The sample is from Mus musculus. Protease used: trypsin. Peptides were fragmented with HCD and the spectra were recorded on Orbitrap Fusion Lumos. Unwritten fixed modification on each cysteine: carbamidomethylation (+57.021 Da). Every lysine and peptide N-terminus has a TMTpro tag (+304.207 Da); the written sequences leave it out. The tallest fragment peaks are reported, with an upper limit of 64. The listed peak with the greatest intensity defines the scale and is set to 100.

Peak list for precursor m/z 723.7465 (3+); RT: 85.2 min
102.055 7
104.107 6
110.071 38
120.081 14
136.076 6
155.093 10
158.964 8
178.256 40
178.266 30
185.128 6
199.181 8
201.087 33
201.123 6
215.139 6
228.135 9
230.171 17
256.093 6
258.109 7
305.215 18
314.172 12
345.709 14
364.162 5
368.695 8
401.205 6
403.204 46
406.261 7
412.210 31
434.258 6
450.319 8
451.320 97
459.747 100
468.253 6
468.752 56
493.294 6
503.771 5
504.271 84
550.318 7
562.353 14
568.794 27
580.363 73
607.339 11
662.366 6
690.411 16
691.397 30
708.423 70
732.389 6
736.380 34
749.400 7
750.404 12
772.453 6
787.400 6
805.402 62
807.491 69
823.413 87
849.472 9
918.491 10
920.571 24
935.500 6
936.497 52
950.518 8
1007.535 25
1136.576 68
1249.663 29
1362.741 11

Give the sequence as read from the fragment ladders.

Taking the precursor at m/z 723.7465 with its charge of 3+, we get a neutral mass of 2168.218 Da.

With water plus a proton (19.018) as the starting point, the y ladder from the C-terminus reads:
y1 451.320: +432.302 = K(+304.21)
y2 580.363: +129.043 = E
y3 708.423: +128.060 = Q
y4 807.491: +99.068 = V
y5 920.571: +113.080 = L/I
Step from the final y ion to the whole peptide (MH+): 1248.65 = a stretch of undetermined residues

b series, N-terminal residue first, counted from a proton (1.007):
b1 406.261: +405.254 = T with the terminal +304.21
b2 493.294: +87.033 = S
b3 550.318: +57.024 = G
b4 607.339: +57.021 = G
b5 736.380: +129.041 = maybe E
b6 823.413: +87.033 = S
b7 936.497: +113.084 = L/I
b8 1007.535: +71.038 = A
b9 1136.576: +129.041 = E
b10 1249.663: +113.087 = L/I
b11 1362.741: +113.078 = L/I

That gives TSGG{129.041}SLAELLVQEK; these steps do not settle the rest. L = Leu or Ile.

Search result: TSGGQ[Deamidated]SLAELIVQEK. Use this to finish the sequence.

129.041 = Q[Deamidated] (calculated 129.043)
Its calculated mass is 2168.219 Da, and the precursor gives 2168.218.

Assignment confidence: 0.99
Matched peaks:
| m/z | ion |
|---|---|
| 451.320 | y1 |
| 580.363 | y2 |
| 708.423 | y3 |
| 807.491 | y4 |
| 920.571 | y5 |
| 406.261 | b1 |
| 493.294 | b2 |
| 550.318 | b3 |
| 607.339 | b4 |
| 736.380 | b5 |
| 823.413 | b6 |
| 936.497 | b7 |
| 1007.535 | b8 |
| 1136.576 | b9 |
| 1249.663 | b10 |
| 1362.741 | b11 |
| 562.353 | y2-H2O |
| 690.411 | y3-H2O |
| 691.397 | y3-NH3 |
| 345.709 | y3-H2O++ |
| 805.402 | b6-H2O |
| 918.491 | b7-H2O |
| 185.128 | internal LA |
| 201.087 | internal AE |
| 201.123 | internal SL |
| 228.135 | internal VQ |
| 258.109 | internal QE |
| 314.172 | internal LAE |
| 401.205 | internal Q[Deamidated]SLA |
| 102.055 | imm. E |
| 305.215 | cleaved tag |